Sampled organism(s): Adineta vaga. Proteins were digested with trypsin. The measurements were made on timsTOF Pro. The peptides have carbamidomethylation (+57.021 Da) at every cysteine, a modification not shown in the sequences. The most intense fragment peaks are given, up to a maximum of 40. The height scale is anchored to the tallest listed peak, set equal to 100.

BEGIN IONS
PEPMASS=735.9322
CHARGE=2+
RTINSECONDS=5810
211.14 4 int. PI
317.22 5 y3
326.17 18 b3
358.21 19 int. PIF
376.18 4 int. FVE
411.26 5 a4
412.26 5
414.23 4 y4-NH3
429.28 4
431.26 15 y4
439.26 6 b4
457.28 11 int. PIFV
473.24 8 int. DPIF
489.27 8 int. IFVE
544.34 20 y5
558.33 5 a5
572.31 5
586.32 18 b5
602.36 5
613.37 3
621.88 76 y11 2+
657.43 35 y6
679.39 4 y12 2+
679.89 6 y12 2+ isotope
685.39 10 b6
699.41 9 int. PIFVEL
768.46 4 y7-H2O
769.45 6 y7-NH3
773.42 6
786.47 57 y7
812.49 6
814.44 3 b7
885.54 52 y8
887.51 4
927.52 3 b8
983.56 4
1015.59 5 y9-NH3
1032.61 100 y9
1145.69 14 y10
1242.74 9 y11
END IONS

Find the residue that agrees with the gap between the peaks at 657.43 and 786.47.
That is a gap of 129.04, so it matches glutamate (E) (residue mass 129.04).

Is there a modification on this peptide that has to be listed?
No reportable modification.

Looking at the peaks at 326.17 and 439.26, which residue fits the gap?
Taking the difference yields 113.09, in agreement with leucine or isoleucine (L/I), residue mass 113.08.

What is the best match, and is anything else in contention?
IDPIFVELLNGLK
Estimated probability: 0.99

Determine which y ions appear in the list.
y3, y4, y5, y6, y7, y8, y9, y10, y11 and y12.